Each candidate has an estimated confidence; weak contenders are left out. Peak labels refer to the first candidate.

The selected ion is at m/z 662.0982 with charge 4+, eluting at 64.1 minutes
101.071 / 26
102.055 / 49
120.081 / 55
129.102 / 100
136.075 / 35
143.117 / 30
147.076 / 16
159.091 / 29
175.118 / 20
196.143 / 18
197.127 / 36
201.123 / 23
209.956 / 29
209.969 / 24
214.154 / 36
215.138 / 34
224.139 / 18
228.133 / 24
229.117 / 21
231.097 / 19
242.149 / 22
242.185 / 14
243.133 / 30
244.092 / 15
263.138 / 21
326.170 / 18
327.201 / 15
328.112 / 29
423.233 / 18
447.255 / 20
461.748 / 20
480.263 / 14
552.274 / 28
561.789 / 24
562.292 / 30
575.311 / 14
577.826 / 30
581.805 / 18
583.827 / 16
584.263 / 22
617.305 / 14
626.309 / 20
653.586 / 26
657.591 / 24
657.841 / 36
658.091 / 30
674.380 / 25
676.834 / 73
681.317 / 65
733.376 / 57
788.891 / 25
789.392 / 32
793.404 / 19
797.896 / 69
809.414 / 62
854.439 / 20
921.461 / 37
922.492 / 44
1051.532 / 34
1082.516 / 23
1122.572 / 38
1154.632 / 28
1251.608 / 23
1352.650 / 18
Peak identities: y1 +R = 175.118, y3 +FT = 423.233, y4 +E = 552.274, y5 +E = 681.317, y6 +K = 809.414, y7 +L = 922.492, y7 2+ = 461.748, y8 +E = 1051.532, y9 +A = 1122.572, y9 2+ = 561.789, y10 +E = 1251.608, y10 2+ = 626.309, y11 +T = 1352.650, y11 2+ = 676.834, y12 2+ +L = 733.376, y13 2+ +E = 797.896, y14 2+ +L = 854.439, b2 +QL = 242.149, y10-H2O 2+ = 617.305, y13-H2O 2+ = 788.891, b2-H2O = 224.139, b7-NH3 = 793.404, b8-NH3 = 921.461, b10-H2O 2+ = 581.805, a1 = 101.071, a2 = 214.154, prec-H2O 4+ = 657.591, prec-NH3 4+ = 657.841, int. LT-H2O = 197.127, int. LT = 215.138, int. TE = 231.097, int. IK = 242.185, int. LE = 243.133, int. DQ = 244.092, int. PDD = 328.112, immonium E = 102.055, immonium F = 120.081, y9 2+ isotope = 562.292, prec-NH3 4+ isotope = 658.091, y13-H2O 2+ isotope = 789.392
Proposed sequence: QLIKPDDQLELTEAELKEEFTR [99%]
Mods: none
Formula: C116H189N29O41
Precursor mass error: +1.6 ppm
Bond coverage: 14 of 21
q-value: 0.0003
Observed mass: 2644.364 Da
Order not fixed by the main ion series: Q1-L2, I3-Q8, F20-T21

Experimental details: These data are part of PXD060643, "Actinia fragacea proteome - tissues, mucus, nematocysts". The material is from Actinia fragacea. Recorded for this sample: extract: SDT buffer protein extract, trypsin digest. Cleaved with trypsin. What were the spectra measured on? Q Exactive HF.